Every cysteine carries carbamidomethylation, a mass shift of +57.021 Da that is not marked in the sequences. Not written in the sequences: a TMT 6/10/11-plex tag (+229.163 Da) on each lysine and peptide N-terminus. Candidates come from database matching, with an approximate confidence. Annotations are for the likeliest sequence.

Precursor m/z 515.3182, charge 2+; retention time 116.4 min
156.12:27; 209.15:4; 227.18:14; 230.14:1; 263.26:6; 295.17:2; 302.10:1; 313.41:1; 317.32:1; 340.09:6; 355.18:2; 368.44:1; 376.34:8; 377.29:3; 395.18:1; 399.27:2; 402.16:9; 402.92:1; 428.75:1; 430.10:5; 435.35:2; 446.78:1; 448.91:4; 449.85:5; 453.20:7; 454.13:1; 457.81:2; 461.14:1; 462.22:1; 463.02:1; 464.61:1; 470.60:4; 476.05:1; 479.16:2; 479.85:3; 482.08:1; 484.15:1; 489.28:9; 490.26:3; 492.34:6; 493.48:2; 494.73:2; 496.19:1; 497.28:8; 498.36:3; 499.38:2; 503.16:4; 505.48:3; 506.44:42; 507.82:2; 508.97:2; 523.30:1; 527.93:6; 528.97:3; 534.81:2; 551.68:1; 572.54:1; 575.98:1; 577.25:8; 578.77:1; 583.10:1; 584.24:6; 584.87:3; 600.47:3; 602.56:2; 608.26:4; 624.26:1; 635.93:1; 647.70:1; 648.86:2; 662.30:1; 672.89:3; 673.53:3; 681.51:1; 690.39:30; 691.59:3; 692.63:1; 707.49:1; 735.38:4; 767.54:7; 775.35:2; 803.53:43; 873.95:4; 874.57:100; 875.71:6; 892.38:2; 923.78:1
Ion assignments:
156.12 y1 +H
340.09 y3 +LA
453.20 y4 +L
430.10 b2 +SL
577.25 b3 +F
690.39 b4 +L
803.53 b5 +L
874.57 b6 +A
209.15 y2-H2O
402.16 a2
227.18 y2 or y4(2+)
506.44 precursor-H2O(2+)
454.13 y4 M+1
875.71 b6 M+1
Plausible peptides:
1. SLFLLAH | firm
Precursor mass error: -0.3 ppm
Explained intensity: 62%
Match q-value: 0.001
Measured neutral mass: 1028.622 Da
Cleavage: one end was not made by the enzyme
Residues the ladder does not order: S1-L2

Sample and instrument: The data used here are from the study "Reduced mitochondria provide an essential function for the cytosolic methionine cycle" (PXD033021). Source organism: Paratrimastix pyriformis. Conditions of this sample: material: cells; tmt channels: differential centrifugation subcellular fractions (LOPIT). Peptides were generated by digestion with trypsin. Instrument: Orbitrap Fusion, CID. Fragment masses are of low resolution, good to about 0.5 m/z.